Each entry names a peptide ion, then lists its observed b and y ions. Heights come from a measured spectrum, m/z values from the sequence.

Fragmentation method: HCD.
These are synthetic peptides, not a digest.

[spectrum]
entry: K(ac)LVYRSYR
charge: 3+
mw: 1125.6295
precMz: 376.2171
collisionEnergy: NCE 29
# m/z | интенсивность | отнесение
175.119 | 6 | y1
284.197 | 3 | b2
291.161 | 3 | y4²⁺
338.182 | 1 | y2
372.693 | 14 | y5²⁺
383.265 | 1 | b3
422.227 | 86 | y6²⁺
425.214 | 5 | y3
478.769 | 100 | y7²⁺

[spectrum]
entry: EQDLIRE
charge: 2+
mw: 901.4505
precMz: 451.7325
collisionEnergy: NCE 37
# m/z | интенсивность | отнесение
148.060 | 3 | y1
258.108 | 2 | b2
304.162 | 73 | y2
378.206 | 6 | b6²⁺
417.246 | 75 | y3
530.330 | 63 | y4
645.357 | 100 | y5
773.415 | 5 | y6

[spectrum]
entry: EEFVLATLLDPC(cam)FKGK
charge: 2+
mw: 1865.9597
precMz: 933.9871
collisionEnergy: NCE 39
# m/z | интенсивность | отнесение
147.113 | 4 | y1
204.134 | 8 | y2
259.092 | 69 | b2
332.229 | 14 | y3
406.161 | 39 | b3
479.298 | 15 | y4
505.229 | 8 | b4
618.313 | 2 | b5
639.328 | 7 | y5
736.381 | 100 | y6
851.408 | 9 | y7
964.492 | 7 | y8
1077.576 | 5 | y9
1178.624 | 7 | y10
1249.661 | 8 | y11
1362.745 | 7 | y12

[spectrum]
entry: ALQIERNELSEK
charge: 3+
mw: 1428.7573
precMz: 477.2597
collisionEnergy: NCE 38
# m/z | интенсивность | отнесение
147.113 | 100 | y1
185.128 | 46 | b2
276.155 | 29 | y2
313.187 | 10 | b3
363.187 | 72 | y3
438.233 | 11 | y7²⁺
476.271 | 23 | y4
502.754 | 20 | y8²⁺
559.296 | 60 | y9²⁺
605.314 | 10 | y5
623.325 | 53 | y10²⁺
679.867 | 7 | y11²⁺
719.357 | 8 | y6
875.458 | 8 | y7
1004.501 | 19 | y8
1117.585 | 15 | y9

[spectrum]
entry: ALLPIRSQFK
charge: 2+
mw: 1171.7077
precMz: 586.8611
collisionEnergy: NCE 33
# m/z | интенсивность | отнесение
147.113 | 8 | y1
185.128 | 39 | b2
294.181 | 5 | y2
298.213 | 4 | b3
438.259 | 48 | y7²⁺
494.801 | 23 | y8²⁺
509.272 | 1 | y4
551.343 | 2 | y9²⁺
665.373 | 2 | y5
778.457 | 4 | y6
875.510 | 100 | y7
879.541 | 6 | b8
988.594 | 19 | y8
1026.609 | 4 | b9

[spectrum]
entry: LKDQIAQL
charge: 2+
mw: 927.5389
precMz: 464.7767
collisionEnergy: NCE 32
# m/z | интенсивность | отнесение
132.102 | 100 | y1
242.186 | 25 | b2
260.160 | 29 | y2
299.682 | 6 | b5²⁺
331.198 | 12 | y3
335.200 | 7 | b6²⁺
357.213 | 11 | b3
399.229 | 5 | b7²⁺
485.272 | 68 | b4
598.356 | 59 | b5
669.393 | 54 | b6
797.452 | 26 | b7
815.462 | 16 | y7

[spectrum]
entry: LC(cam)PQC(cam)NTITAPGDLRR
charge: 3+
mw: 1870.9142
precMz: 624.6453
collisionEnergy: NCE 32
# m/z | интенсивность | отнесение
175.119 | 6 | y1
222.656 | 4 | y3²⁺
274.122 | 14 | b2
357.206 | 3 | y6²⁺
392.725 | 2 | y7²⁺
443.249 | 3 | y8²⁺
444.304 | 8 | y3
499.791 | 2 | y9²⁺
550.315 | 1 | y10²⁺
607.336 | 5 | y11²⁺
687.351 | 18 | y12²⁺
713.405 | 3 | y6
751.381 | 8 | y13²⁺
799.907 | 100 | y14²⁺
879.922 | 2 | y15²⁺
885.490 | 2 | y8

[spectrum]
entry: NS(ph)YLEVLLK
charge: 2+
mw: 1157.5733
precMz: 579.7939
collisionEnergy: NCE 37
# m/z | интенсивность | отнесение
147.113 | 100 | y1
260.197 | 78 | y2
282.049 | 17 | b2
373.281 | 54 | y3
472.349 | 40 | y4
601.392 | 80 | y5
714.476 | 89 | y6
877.539 | 16 | y7

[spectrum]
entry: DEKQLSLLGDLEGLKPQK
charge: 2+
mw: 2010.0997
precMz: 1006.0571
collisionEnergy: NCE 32
# m/z | интенсивность | отнесение
147.113 | 5 | y1
245.077 | 4 | b2
275.171 | 6 | y2
372.224 | 100 | y3
373.172 | 16 | b3
500.319 | 28 | y4
501.230 | 37 | b4
599.346 | 2 | y11²⁺
614.314 | 23 | b5
670.425 | 21 | y6
701.346 | 9 | b6
799.467 | 10 | y7
814.430 | 11 | b7
819.975 | 5 | y15²⁺
884.022 | 18 | y16²⁺
912.551 | 23 | y8
927.515 | 11 | b8
948.544 | 10 | y17²⁺
984.536 | 4 | b9
1027.578 | 11 | y9
1084.600 | 62 | y10
1099.563 | 9 | b10
1197.684 | 39 | y11
1310.768 | 22 | y12
1341.690 | 5 | b12
1397.800 | 52 | y13
1510.884 | 29 | y14
1638.943 | 10 | y15
1639.890 | 18 | b15

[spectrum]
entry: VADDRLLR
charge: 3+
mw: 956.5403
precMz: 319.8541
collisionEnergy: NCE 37
# m/z | интенсивность | отнесение
171.113 | 4 | b2
175.119 | 100 | y1
279.198 | 68 | y4²⁺
288.203 | 41 | y2
336.711 | 96 | y5²⁺
394.225 | 10 | y6²⁺
401.287 | 61 | y3
429.743 | 19 | y7²⁺

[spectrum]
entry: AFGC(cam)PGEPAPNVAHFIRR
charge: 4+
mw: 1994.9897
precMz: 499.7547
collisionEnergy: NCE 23
# m/z | интенсивность | отнесение
219.113 | 6 | b2
276.134 | 1 | b3
370.549 | 17 | y9³⁺
426.579 | 43 | y11³⁺
436.165 | 17 | b4
506.794 | 2 | y8²⁺
520.951 | 24 | y14³⁺
555.320 | 67 | y9²⁺
574.295 | 2 | y15³⁺
590.239 | 8 | b6
590.839 | 6 | y10²⁺
639.365 | 100 | y11²⁺
703.886 | 3 | y12²⁺
719.282 | 17 | b7
732.397 | 2 | y13²⁺
780.923 | 9 | y14²⁺
887.372 | 2 | b9

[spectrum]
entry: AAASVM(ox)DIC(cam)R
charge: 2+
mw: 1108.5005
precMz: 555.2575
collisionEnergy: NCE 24
# m/z | интенсивность | отнесение
143.081 | 38 | b2
175.119 | 11 | y1
214.119 | 30 | b3
301.151 | 16 | b4
335.150 | 17 | y2
355.652 | 6 | y5²⁺
400.219 | 9 | b5
405.186 | 21 | y6²⁺
448.234 | 8 | y3
448.702 | 31 | y7²⁺
484.220 | 100 | y8²⁺
519.739 | 17 | y9²⁺
547.254 | 5 | b6
563.261 | 30 | y4
662.281 | 3 | b7
710.296 | 87 | y5
775.365 | 2 | b8
809.364 | 40 | y6
896.396 | 70 | y7
935.396 | 2 | b9
967.434 | 37 | y8